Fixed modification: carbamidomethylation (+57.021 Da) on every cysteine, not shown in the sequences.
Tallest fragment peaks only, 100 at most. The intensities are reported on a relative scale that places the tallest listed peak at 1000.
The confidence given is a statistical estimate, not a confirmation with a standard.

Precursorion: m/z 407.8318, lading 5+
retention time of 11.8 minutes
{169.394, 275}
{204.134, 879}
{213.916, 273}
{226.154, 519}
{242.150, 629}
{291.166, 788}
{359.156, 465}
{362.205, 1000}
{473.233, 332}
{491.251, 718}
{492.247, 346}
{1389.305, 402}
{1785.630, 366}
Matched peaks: y2+ = 204.134; y3+ = 291.166; y4+ = 362.205; y5+ = 491.251; b2+ = 242.150; y5-H2O+ = 473.233; internal-KP = 226.154
Match: IQAKPKPKPNQNLSEASGK [good, 90%]
Precursor error: +0.2 ppm
Explained intensity: 70%
Bond coverage: 5 of 18
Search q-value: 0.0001
From protein: Synaptopodin (Synpo, Q8CC35)
Protein's organism: Mus musculus
Neutral mass: 2034.123 Da
Order not shown by the fragments: I1-Q2, A3-S14, G18-K19

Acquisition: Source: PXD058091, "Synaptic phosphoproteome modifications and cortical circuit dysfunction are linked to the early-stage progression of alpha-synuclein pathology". Sample from Mus musculus. Conditions of this sample: strain: C57; material: sensorimotor cortex homogenate; treatment: alpha-synuclein preformed fibrils; time: 3 months post-injection; extract: phosphopeptide enrichment (PolyMAC). Peptides were generated by digestion with trypsin. Instrument: Orbitrap Fusion Lumos; fragmentation: HCD.